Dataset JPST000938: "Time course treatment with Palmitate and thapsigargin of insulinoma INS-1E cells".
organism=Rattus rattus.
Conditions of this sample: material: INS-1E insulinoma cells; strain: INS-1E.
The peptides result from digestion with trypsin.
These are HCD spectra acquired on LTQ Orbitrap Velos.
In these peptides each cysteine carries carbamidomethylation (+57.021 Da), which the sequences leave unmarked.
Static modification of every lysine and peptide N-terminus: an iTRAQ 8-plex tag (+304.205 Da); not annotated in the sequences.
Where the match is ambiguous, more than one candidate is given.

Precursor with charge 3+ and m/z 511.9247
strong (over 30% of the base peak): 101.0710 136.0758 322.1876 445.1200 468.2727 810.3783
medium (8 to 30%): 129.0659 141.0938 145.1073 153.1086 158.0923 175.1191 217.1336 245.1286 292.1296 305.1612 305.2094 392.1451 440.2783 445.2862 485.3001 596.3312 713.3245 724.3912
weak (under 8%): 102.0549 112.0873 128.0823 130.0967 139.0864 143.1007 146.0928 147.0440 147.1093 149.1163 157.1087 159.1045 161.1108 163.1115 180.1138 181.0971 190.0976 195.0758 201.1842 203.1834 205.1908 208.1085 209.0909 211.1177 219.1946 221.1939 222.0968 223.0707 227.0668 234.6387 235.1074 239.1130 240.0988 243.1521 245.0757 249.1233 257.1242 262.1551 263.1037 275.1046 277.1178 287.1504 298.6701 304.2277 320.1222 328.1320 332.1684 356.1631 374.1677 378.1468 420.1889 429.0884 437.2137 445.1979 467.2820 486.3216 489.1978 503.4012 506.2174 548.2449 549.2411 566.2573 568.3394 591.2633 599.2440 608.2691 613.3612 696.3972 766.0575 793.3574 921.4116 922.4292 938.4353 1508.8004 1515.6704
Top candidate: YQQPFEDFR - 99%
Modifications: only the fixed ones
Formula: C64[13C]7H100N17[15N]O20
Mass error: -2.8 ppm
Cleavages seen: 8 of 8
From protein: 1-phosphatidylinositol 4,5-bisphosphate phosphodiesterase gamma-1 (Plcg1, P10686)
Matched peaks: 175.12 -> y(1) +R; 322.19 -> y(2) +F; 437.21 -> y(3) +D; 566.26 -> y(4) +E; 713.32 -> y(5) +F; 810.38 -> y(6) +P; 938.44 -> y(7) +Q; 468.27 -> b(1) +Y; 596.33 -> b(2) +Q; 724.39 -> b(3) +Q; 157.11 -> y(1)-H2O; 158.09 -> y(1)-NH3; 305.16 -> y(2)-NH3; 420.19 -> y(3)-NH3; 548.24 -> y(4)-H2O; 793.36 -> y(6)-NH3; 921.41 -> y(7)-NH3; 440.28 -> a(1); 568.34 -> a(2); 696.40 -> a(3); 217.13 -> int. PF-CO; 227.07 -> int. ED-H2O; 235.11 -> int. DF-CO; 245.08 -> int. ED; 245.13 -> int. PF; 249.12 -> int. FE-CO; 257.12 -> int. QQ; 263.10 -> int. DF; 277.12 -> int. FE; 356.16 -> int. PFE-H2O; 374.17 -> int. PFE; 392.15 -> int. FED; 489.20 -> int. PFED; 101.07 -> immonium Q; 102.05 -> immonium E; 112.09 -> immonium R-NH3; 136.08 -> immonium Y; 305.21 -> intact tag; 549.24 -> y(4)-H2O isotope; 922.43 -> y(7)-NH3 isotope